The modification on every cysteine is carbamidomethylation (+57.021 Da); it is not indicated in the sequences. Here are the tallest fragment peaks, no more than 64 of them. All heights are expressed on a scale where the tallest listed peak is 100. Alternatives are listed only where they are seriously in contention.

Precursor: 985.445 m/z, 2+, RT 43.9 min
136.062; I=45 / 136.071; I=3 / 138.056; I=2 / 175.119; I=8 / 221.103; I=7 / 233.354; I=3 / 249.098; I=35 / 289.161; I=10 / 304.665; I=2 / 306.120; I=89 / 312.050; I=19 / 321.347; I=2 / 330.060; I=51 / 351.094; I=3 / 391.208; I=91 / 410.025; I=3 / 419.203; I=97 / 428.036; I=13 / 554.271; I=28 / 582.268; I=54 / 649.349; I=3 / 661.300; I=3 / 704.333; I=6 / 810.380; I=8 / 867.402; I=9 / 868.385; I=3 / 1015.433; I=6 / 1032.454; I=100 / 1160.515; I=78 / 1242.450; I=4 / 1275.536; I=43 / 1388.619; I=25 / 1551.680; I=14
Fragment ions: y1 (175.12); y2 (289.16); y6 (704.33); y9 (1032.45); y11 (1160.52); y12 (1275.54); y13 (1388.62); y14 (1551.68); b2 (249.10); b3 (306.12); b4 (419.20); b5 (582.27); b7 (810.38); b8 (867.40); y9-NH3 (1015.43); a2 (221.10); a4 (391.21); a5 (554.27)
Rank 1: (-17.03)-QHGLYIDGAPCAAQSENR
Posterior probability: 0.99
Modified residues: cyclisation to pyroglutamate on the N-terminus; Monoisotopic mass: 1968.8748 Da; Backbone bonds with an ion: 11 of 17; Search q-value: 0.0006; Measured neutral mass: 1968.875 Da; Residues whose order the peaks leave open: Q1-H2, P10-A12, A13-E16

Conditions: Digestion of the proteins employed trypsin.